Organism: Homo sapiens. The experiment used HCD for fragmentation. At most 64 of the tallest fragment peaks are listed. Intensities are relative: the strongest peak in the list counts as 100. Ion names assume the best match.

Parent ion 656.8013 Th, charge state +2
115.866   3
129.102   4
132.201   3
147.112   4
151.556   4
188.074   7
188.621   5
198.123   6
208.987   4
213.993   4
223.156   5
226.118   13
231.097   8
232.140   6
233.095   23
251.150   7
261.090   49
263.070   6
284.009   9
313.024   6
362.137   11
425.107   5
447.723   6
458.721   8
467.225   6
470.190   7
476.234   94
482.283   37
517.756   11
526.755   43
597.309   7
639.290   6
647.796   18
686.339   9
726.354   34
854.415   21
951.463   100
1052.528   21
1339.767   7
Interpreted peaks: y2+ = 232.14, y4+ = 482.28, y5+ = 597.31, y6+ = 726.35, y7+ = 854.42, y8+ = 951.46, y8++ = 476.23, y9++ = 526.76, b2+ = 261.09, b3+ = 362.14, y8-H2O++ = 467.23, y9-H2O++ = 517.76, a2+ = 233.10, p-H2O++ = 647.80, internal PQ-CO = 198.12, internal HL-CO = 223.16, internal PQ = 226.12, internal ET = 231.10, internal HL = 251.15, internal PQED = 470.19
Possible identities:
  METPQEDHLRG (prob. 0.99)
PTMs: none
Molecular formula: C53H85N17O20S
Bond coverage: 7 of 10
Organism: Homo sapiens
Observed mass: 1311.588 Da
Residues the ladder does not order: M1-E2, H8-L9, R10-G11